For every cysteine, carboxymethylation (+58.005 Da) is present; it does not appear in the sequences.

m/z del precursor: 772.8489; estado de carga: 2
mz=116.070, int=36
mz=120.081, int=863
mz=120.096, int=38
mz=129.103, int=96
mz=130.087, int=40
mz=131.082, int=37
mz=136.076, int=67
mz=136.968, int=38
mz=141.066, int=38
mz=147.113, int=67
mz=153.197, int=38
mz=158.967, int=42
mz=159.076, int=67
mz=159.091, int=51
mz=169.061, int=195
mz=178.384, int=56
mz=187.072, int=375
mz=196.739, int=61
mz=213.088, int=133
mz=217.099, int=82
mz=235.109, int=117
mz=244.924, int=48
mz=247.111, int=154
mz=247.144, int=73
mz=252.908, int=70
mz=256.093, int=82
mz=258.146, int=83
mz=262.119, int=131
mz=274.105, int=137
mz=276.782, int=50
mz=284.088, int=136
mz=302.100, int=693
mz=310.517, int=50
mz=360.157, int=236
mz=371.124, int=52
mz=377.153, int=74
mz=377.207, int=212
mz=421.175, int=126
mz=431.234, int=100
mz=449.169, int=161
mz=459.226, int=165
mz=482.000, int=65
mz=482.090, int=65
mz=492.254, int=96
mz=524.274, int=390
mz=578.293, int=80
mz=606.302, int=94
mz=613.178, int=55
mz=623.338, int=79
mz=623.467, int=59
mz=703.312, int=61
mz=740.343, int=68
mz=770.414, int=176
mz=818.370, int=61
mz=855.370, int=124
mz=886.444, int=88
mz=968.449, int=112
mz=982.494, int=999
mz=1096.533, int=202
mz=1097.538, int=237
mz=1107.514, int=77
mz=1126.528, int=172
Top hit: (fo)-SADFNPDFVFTEK (prob. 0.80); or S(fo)ADFNPDFVFTEK (prob. 0.05)
Peak annotations for the leading candidate: y(1) = 147.113 | y(3) = 377.207 | y(4) = 524.274 | y(5) = 623.338 | y(6) = 770.414 | y(8) = 982.494 | y(9) = 1096.533 | b(2) = 187.072 | b(3) = 302.100 | b(4) = 449.169 | y(1)-H2O = 129.103 | y(1)-NH3 = 130.087 | y(2)-H2O = 258.146 | b(2)-H2O = 169.061 | b(3)-H2O = 284.088 | a(2) = 159.076 | a(3) = 274.105 | a(4) = 421.175 | internal PD = 213.088 | internal FV = 247.144 | internal FN = 262.119 | internal PDF = 360.157 | internal PDFV = 459.226 | Imm-F = 120.081 | y(9) M+1 = 1097.538

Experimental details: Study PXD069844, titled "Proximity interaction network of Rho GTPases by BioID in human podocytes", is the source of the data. The analysed material came from Homo sapiens. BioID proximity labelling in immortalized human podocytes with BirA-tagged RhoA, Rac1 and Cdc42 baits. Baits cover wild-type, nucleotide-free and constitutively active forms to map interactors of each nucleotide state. Sample details: material: immortalized podocytes, streptavidin pulldown; treatment: BioID bait Cdc42; genotype: wild type. The enzyme used for digestion was trypsin. Source instrument: Orbitrap Fusion.